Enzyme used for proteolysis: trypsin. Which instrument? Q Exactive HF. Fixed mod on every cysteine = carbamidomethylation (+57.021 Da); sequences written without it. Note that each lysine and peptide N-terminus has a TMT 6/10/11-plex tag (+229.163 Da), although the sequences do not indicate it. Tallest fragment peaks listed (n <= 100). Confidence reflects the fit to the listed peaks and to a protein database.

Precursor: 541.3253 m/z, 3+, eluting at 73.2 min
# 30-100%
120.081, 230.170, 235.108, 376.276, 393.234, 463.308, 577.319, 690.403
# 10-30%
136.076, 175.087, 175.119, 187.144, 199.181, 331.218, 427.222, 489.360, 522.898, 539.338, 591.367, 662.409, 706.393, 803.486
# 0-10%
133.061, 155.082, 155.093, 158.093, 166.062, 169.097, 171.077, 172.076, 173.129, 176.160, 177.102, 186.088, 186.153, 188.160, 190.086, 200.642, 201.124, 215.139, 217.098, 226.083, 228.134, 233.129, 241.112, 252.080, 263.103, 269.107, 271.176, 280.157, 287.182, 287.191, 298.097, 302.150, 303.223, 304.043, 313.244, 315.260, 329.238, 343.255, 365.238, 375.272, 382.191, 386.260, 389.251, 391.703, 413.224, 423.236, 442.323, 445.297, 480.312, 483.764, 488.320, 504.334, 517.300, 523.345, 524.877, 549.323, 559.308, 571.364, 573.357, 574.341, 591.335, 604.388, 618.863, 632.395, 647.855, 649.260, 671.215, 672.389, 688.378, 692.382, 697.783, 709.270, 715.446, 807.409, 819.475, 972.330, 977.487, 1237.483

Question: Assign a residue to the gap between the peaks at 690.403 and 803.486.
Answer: The observed gap, 113.083, agrees with the residue mass of leucine or isoleucine (L/I), 113.084.

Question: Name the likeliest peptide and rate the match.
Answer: YPSIIIDQSK [99%]

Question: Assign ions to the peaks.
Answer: intact tag 230.170, y1 376.276, y2 463.308, b4 690.403, b1 393.234, b3 577.319, imm. Y 136.076, a4 662.409, b5 803.486, y3 591.367, y4 706.393, b3-H2O 559.308, a3 549.323, y3-NH3 574.341, a1 365.238, y2-H2O 445.297, y3-H2O++ 287.182, b4-H2O 672.389, y3-H2O 573.357, y5 819.475, y4-H2O 688.378